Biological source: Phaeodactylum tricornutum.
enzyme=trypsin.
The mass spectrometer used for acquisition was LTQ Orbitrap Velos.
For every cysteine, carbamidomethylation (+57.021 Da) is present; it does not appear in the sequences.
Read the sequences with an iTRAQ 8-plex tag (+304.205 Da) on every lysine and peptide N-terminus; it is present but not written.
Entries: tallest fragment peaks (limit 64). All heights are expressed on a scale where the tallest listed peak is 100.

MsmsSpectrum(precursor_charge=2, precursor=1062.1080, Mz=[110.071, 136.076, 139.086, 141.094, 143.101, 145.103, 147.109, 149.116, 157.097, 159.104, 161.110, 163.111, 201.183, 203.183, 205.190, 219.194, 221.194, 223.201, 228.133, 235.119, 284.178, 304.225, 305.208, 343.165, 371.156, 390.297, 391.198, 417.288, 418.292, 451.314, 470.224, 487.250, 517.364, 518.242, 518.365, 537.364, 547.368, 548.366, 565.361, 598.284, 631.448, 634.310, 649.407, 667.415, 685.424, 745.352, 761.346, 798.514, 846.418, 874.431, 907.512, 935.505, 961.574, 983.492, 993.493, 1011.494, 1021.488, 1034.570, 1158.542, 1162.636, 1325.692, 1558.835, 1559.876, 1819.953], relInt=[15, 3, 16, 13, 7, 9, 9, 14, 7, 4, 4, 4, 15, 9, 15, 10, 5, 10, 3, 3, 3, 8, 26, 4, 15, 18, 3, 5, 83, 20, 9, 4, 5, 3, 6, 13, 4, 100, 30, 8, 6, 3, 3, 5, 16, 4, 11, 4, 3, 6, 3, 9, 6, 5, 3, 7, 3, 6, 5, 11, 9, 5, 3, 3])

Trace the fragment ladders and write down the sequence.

Charge 2+ and m/z 1062.1080 put the neutral mass of the precursor at 2122.201 Da.

y series | from C-terminus | start H2O + H+ (19.018):
y1 451.314: +432.296 = K(+304.21)
y2 548.366: +97.052 = P
y3 685.424: +137.058 = H
y4 798.514: +113.090 = L/I
y5 961.574: +163.060 = Y
y 1558.835: +597.261 = an unassigned stretch
Subtracting the last y ion from MH+: 564.37 = a mass that would fit F + L/I, after taking off the terminal +304.21

In the b series, reading runs from the N-terminus and begins at a proton (1.007):
b1 418.292: +417.285 = L/I with the terminal +304.21
b2 565.361: +147.069 = F
b 935.505: +370.144 = an unassigned stretch
b 1034.570: +99.065 = V
b 1162.636: +128.066 = Q
b 1325.692: +163.056 = Y

What the steps support is LF<gap 370.144>VQYLHPK; they leave the rest open. Leu and Ile weigh the same, so both are written L.

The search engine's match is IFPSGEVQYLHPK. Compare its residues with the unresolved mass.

370.144: PSGE, 370.149 by calculation
The peptide's calculated mass is 2122.204 Da.

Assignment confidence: near certain
Annotation: imm(H) = 110.071; imm(Y) = 136.076; int VQ = 228.133; int HP = 235.119; cleaved tag = 305.208; a1 = 390.297; b1 = 418.292; y1 = 451.314; int PSGEV = 470.224; a2 = 537.364; y2 = 548.366; b2 = 565.361; y3-H2O = 667.415; y3 = 685.424; y4 = 798.514; a6 = 907.512; b6 = 935.505; y5 = 961.574; b7 = 1034.570; b8 = 1162.636; b9 = 1325.692; y11 = 1558.835